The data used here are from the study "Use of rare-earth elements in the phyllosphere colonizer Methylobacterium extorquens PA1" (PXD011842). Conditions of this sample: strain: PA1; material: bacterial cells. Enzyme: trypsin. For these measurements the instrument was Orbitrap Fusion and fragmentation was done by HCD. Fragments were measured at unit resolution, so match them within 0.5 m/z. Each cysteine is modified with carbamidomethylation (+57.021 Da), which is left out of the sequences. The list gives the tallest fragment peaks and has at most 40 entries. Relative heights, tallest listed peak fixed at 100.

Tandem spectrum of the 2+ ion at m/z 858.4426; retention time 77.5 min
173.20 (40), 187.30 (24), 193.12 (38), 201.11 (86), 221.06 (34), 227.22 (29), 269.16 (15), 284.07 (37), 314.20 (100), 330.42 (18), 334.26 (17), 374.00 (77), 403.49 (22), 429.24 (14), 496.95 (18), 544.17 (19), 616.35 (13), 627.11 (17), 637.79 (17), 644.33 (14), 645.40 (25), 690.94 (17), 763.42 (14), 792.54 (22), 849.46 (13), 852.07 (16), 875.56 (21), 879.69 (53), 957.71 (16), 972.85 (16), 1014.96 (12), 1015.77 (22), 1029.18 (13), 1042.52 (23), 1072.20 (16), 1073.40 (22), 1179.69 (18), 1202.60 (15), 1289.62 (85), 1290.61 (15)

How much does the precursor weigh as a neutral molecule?
1714.871 Da, calculated as (m/z − 1.00728) × 2.

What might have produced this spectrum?
1) SLLISCYSFTAVAQR, probability 0.99

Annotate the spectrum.
314.20 -> b3, 201.11 -> b2, 1289.62 -> y11, 879.69 -> y8, 173.20 -> a2, 645.40 -> y6, 1042.52 -> y9, 792.54 -> y7, 544.17 -> y5, 1290.61 -> y11+i, 1202.60 -> y10, 849.46 -> parent-H2O(2+)